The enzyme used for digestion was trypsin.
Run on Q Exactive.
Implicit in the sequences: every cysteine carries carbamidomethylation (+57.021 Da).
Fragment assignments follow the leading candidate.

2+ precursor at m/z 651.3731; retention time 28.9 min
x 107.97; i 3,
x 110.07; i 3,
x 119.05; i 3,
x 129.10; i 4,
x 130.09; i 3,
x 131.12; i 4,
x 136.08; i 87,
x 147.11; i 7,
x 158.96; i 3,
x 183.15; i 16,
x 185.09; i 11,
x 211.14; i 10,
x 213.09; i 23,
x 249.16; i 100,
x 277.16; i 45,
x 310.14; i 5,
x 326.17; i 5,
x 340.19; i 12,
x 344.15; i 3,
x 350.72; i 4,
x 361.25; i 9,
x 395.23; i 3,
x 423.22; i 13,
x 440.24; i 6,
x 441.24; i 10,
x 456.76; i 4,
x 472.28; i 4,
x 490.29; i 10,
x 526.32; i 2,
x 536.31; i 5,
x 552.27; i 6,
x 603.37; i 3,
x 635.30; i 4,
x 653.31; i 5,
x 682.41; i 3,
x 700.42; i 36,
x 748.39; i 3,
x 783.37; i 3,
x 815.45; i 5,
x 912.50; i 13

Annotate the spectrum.
147.11	y1 +K
361.25	y3 +TL
490.29	y4 +E
603.37	y5 +I
700.42	y6 +P
350.72	y6²⁺
815.45	y7 +D
912.50	y8 +P
456.76	y8²⁺
277.16	b2 +YL
129.10	y1-H2O
130.09	y1-NH3
472.28	y4-H2O
682.41	y6-H2O
249.16	a2
183.15	int(LP-CO)
185.09	int(PD-CO)
211.14	int(LP)
213.09	int(PD)
310.14	int(PDP)
326.17	int(LPD)
340.19	int(PIE)
423.22	int(LPDP)
441.24	int(PIET)
552.27	int(PDPIE)
653.31	int(PDPIET)
136.08	imm(Y)

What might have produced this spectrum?
YLLPDPIETLK
Chance of being right: 0.99

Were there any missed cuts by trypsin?
Missed cleavages: none.